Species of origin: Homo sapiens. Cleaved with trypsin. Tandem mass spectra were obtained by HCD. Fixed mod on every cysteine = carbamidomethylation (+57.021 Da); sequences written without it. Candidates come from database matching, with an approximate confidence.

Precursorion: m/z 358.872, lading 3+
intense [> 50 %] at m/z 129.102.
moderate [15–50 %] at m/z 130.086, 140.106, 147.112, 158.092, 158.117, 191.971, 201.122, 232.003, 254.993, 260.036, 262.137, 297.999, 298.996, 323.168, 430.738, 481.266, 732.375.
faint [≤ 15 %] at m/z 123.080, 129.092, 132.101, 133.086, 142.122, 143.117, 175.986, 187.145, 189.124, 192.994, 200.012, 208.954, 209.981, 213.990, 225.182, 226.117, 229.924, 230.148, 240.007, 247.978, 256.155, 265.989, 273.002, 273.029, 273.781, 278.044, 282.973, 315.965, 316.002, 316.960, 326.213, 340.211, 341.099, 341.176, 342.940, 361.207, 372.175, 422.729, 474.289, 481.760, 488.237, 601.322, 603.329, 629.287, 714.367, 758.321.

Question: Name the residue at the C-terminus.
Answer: K, lysine.

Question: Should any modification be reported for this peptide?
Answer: Modifications to report: none.

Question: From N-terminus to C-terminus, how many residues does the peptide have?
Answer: 9 residues long.

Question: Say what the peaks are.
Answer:
129.102  y1-H2O
130.086  y1-NH3
147.112  y1
187.145  a2
262.137  y2
326.213  b3-NH3
361.207  y3
372.175  internal-EEI
430.738  y7(2+)
474.289  y4
481.266  y8(2+)
488.237  internal-TKEE
601.322  b5
603.329  y5
714.367  y6-H2O
732.375  y6

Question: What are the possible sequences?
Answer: LTKEEIVDK
Match confidence: confident, 99%